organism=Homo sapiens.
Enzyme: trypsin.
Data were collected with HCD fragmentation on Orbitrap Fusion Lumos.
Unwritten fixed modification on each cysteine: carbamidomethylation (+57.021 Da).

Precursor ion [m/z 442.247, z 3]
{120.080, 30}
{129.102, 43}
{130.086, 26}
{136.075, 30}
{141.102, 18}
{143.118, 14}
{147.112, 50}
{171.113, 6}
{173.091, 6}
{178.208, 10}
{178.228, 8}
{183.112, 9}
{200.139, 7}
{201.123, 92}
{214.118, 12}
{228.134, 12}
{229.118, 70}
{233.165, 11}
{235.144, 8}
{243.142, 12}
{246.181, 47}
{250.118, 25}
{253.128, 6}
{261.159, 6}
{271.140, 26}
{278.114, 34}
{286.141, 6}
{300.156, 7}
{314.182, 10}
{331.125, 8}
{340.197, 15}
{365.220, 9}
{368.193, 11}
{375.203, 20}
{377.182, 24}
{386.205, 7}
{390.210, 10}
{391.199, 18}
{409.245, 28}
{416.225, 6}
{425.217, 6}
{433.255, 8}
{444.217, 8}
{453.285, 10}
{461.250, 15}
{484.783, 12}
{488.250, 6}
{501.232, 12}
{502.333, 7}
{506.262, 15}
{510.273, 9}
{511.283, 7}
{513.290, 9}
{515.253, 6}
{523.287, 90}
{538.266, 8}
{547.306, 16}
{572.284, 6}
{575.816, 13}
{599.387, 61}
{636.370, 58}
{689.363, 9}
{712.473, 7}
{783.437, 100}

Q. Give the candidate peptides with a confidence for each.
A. VEAK(gg)FINYVK
Confidence: confident

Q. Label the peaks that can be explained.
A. y1 (147.112); y2 (246.181); y3 (409.245); y4 (523.287); y5 (636.370); y6 (783.437); y7++ (513.290); b2 (229.118); b3 (300.156); b5 (689.363); y1-H2O (129.102); y1-NH3 (130.086); y4-NH3 (506.262); a2 (201.123); internal IN-CO (200.139); internal IN (228.134); internal FI-CO (233.165); internal NY-CO (250.118); internal FI (261.159); internal NY (278.114); internal AK(gg) (314.182); internal FIN (375.203); internal NYV (377.182); internal K(gg)F (390.210); internal INY (391.199); internal AK(gg)F (461.250); internal FINY (538.266); F immonium (120.080); Y immonium (136.075)

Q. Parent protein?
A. Nucleophosmin (NPM1, P06748), residues 264 to 273.

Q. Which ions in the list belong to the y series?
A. y1, y2, y3, y4, y5, y6 and y7.

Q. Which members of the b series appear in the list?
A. b2, b3 and b5.

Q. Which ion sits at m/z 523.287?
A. m/z: 523.287 | Ion: y4 | Description: the last 4 residues (NYVK), charge 1+